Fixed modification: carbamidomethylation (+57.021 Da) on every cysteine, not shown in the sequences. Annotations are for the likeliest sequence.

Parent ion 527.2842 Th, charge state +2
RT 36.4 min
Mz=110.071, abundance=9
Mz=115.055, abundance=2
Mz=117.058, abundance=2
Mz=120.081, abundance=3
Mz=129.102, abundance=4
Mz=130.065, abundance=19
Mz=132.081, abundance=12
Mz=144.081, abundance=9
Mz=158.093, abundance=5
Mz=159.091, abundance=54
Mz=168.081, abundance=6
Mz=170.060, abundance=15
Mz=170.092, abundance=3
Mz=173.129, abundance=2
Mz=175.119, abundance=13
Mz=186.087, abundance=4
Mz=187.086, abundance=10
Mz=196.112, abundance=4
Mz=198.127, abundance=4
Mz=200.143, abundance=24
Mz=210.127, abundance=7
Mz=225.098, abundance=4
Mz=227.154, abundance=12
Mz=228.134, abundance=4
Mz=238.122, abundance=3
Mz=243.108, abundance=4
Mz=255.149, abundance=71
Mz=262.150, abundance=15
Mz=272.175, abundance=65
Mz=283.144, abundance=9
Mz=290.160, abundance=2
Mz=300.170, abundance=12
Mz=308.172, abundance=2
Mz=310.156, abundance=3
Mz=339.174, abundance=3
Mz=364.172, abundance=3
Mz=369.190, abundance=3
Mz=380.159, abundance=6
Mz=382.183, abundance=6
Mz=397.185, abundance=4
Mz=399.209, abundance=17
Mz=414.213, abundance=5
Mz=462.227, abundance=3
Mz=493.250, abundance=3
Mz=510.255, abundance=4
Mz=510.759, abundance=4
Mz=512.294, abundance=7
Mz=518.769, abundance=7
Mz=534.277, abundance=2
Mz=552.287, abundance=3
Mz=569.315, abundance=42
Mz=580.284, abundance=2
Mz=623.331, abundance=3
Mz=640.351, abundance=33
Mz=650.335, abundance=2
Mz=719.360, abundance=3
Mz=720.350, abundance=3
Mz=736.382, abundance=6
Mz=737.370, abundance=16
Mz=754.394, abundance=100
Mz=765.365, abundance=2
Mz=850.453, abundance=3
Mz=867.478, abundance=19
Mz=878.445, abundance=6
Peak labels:
* 175.119 = y(1) +R
* 262.150 = y(2) +S
* 399.209 = y(3) +H
* 512.294 = y(4) +I
* 569.315 = y(5) +G
* 640.351 = y(6) +A
* 754.394 = y(7) +N
* 867.478 = y(8) +L
* 300.170 = b(2) +WL
* 414.213 = b(3) +N
* 158.093 = y(1)-17
* 382.183 = y(3)-17
* 552.287 = y(5)-17
* 623.331 = y(6)-17
* 736.382 = y(7)-18
* 737.370 = y(7)-17
* 369.190 = y(7)-17^2+
* 850.453 = y(8)-17
* 397.185 = b(3)-17
* 272.175 = a(2)
* 518.769 = precursor-17^2+
* 186.087 = internal NA
* 225.098 = internal HS
* 228.134 = internal LN
* 243.108 = internal NAG
* 308.172 = internal GIH
* 110.071 = imm H
* 159.091 = imm W
Call: WLNAGIHSR (confidence 99%)
Chemical formula: C47H72N16O12
Monoisotopic mass: 1052.5516 Da
Intensity explained: 63%
Observed mass: 1052.554 Da
Residues whose order the peaks leave open: none

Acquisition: Origin (species): Homo sapiens. Precursor fragmentation: HCD.